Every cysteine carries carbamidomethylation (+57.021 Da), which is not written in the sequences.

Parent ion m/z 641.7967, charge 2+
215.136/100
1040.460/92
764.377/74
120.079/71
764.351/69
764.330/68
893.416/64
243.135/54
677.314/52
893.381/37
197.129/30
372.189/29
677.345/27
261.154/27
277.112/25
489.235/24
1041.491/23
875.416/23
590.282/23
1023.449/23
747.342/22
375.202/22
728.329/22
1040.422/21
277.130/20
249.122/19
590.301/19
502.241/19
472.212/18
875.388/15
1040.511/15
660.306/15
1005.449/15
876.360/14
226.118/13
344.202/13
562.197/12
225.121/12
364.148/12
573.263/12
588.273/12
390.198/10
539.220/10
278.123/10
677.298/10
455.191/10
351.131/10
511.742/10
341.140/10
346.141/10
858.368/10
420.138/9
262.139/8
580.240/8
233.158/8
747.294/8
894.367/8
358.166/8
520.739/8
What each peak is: y_2 (261.15) | y_3 (375.20) | y_4 (489.24) | y_5 (590.28) | y_6 (677.31) | y_7 (764.35) | y_8 (893.38) | y_9 (1040.46) | y_9^2+ (520.74) | b_2 (243.14) | b_3 (390.20) | y_3-NH3 (358.17) | y_4-NH3 (472.21) | y_5-NH3 (573.26) | y_6-NH3 (660.31) | y_8-H2O (875.39) | y_8-NH3 (876.36) | y_9-NH3 (1023.45) | b_2-H2O (225.12) | b_3-H2O (372.19) | b_5-H2O (588.27) | a_2 (215.14) | internal-FES (364.15) | immonium F (120.08)
Proposed peptides:
1. ELFESSTNNNK	almost certain, 99%
PTMs: none
Mass error: -3.8 ppm
Matched intensity: 53%
Bond coverage: 8 of 10
Protein match: Unconventional myosin-VI (MYO6, Q9UM54)
Location: 619-629
Organism: Homo sapiens
Precursor neutral mass: 1281.579 Da
Residues whose order the peaks leave open: E1-L2, N10-K11

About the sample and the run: Species of origin: Homo sapiens. Conditions of this sample: material: induced pluripotent stem cells; strain: 32R1-P32. The sample was digested using trypsin. Instrument: TripleTOF 5600.